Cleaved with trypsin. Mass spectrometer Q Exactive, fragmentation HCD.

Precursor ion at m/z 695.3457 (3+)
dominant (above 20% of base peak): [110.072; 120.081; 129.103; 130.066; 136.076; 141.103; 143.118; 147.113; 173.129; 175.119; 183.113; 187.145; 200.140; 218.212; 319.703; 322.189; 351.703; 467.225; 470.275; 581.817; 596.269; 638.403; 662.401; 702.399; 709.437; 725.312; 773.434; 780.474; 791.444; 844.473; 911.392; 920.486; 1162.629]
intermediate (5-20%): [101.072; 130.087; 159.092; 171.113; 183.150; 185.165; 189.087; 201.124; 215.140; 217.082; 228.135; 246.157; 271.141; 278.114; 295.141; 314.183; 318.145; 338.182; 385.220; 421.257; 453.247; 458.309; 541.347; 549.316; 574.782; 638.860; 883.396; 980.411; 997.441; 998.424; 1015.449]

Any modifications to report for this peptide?
Yes, this peptide carries a diglycine remnant of ubiquitin on K9 and oxidation on M13.

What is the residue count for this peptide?
The peptide has 17 residues.

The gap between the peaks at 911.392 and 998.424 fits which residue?
With a residue mass of 87.032, serine (S) matches the gap of 87.032.

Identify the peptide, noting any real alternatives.
DTLHEEWSK[+114.0429]AAPM[+15.9949]LVAR
Match confidence: near certain
Not ruled out: none

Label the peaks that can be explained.
638.40 [y6-CH4SO]; 702.40 [y6]; 351.70 [y6(2+)]; 175.12 [y1]; 110.07 [imm. H]; 725.31 [b6]; 709.44 [y7-CH4SO]; 773.43 [y7]; 911.39 [b7]; 780.47 [y8-CH4SO]; 844.47 [y8]; 596.27 [b5]; 467.23 [b4]; 319.70 [y6-CH4SO(2+)]; 458.31 [y4]; 998.42 [b8]; 159.09 [imm. W]; 980.41 [b8-H2O]; 246.16 [y2]; 883.40 [a7]; 385.22 [internal K[+114.0429]AA]; 217.08 [b2]; 189.09 [a2]; 541.35 [y5-CH4SO]

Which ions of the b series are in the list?
b2, b4, b5, b6, b7 and b8.

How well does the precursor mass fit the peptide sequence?
The error is -0.2 ppm relative to the theoretical m/z of 695.3458.

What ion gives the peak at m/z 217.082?
Assignment for m/z 217.082: b2, i.e. the first 2 residues (DT), charge 1+.

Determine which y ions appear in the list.
y1, y2, y4, y6, y7 and y8.